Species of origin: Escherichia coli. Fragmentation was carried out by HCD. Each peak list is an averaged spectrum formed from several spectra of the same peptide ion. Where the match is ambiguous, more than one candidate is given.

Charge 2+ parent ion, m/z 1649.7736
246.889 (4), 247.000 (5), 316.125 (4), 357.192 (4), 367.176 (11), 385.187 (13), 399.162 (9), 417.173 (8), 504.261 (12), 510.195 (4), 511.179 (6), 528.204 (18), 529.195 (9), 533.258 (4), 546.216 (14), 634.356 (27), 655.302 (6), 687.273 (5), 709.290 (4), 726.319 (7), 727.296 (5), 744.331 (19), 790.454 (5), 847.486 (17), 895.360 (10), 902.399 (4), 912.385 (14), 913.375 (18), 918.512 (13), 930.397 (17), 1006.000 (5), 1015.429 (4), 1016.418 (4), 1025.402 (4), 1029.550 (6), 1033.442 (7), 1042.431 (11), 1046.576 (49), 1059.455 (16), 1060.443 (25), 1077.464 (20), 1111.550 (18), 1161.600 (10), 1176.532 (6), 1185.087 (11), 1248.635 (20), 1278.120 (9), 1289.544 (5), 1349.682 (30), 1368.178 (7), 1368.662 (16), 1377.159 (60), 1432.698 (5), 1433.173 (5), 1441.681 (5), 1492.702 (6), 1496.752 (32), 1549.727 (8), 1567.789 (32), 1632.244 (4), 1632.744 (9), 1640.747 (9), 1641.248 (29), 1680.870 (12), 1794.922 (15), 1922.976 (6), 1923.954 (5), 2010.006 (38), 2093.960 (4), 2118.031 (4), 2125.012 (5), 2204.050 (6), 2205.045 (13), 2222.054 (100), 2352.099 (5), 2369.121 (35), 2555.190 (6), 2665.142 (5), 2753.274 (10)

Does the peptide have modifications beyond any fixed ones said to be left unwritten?
None.

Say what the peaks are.
b3 316.13, internal-PTW-H2O 367.18, internal-PTW 385.19, b4-H2O 399.16, b4 417.17, b5-H2O 528.20, b5-NH3 529.20, b5 546.22, y5 634.36, internal-PDSQNL 655.30, b7-NH3 727.30, internal-PTWFPD 744.33, y6 790.45, y7 847.49, a8 902.40, b8-H2O 912.39, b8-NH3 913.38, y8 918.51, b8 930.40, y9-NH3 1029.55, y9 1046.58, b9-H2O 1059.46, b9-NH3 1060.44, b9 1077.46, y20²⁺ 1111.55, y10 1161.60, y21²⁺ 1185.09, y11 1248.64, y22²⁺ 1278.12, b11 1289.54, y12 1349.68, y24-H2O²⁺ 1368.18, y24-NH3²⁺ 1368.66, y24²⁺ 1377.16, y25-H2O²⁺ 1432.70, y25-NH3²⁺ 1433.17, y25²⁺ 1441.68, y13 1496.75, y14 1567.79, parent-NH3²⁺ 1641.25, y15 1680.87, y16 1794.92, y17 1922.98, y17+i 1923.95, y18 2010.01, y19 2125.01, y20-NH3 2205.05

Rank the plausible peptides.
SNNTEPTWFPDSQNLAFTSDQAGRPQVYK
Probability correct: 0.99

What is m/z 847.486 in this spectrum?
You are looking at y7 at m/z 847.486, which corresponds to the last 7 residues (GRPQVYK), charge 1+.

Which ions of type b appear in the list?
b3, b4, b5, b8, b9 and b11.

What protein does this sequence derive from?
Tol-Pal system protein TolB (tolB, P0A855), residues 288 to 316.

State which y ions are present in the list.
y5, y6, y7, y8, y9, y10, y11, y12, y13, y14, y15, y16, y17, y18, y19, y20, y21, y22, y24 and y25.